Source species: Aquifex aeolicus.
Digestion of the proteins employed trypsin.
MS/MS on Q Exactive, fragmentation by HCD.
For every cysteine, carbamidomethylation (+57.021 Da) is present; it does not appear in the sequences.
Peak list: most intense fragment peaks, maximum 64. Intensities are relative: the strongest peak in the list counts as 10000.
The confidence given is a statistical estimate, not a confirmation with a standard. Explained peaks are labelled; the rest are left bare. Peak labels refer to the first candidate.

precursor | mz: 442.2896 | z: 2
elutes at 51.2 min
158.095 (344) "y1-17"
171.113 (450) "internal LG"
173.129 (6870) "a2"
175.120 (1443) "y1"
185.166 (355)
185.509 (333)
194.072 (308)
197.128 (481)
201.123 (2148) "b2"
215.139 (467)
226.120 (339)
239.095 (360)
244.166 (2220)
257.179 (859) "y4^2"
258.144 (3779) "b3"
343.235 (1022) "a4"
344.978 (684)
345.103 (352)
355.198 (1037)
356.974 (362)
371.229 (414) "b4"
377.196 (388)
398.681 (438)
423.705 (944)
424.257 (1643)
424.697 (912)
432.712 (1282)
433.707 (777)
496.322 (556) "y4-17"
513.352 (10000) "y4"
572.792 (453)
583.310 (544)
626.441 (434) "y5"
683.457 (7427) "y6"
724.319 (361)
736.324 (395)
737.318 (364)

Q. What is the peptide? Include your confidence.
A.
#1 SLGIPLKR: firm, 98%

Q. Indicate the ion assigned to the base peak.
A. The peak at m/z 513.352 is the ion y4, which here means the last 4 residues (PLKR), charge 1+.

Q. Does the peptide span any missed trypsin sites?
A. Missed cleavages: 1; C-terminal to K7.

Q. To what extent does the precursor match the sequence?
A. m/z (calc) = 442.2898; error = -0.5 ppm.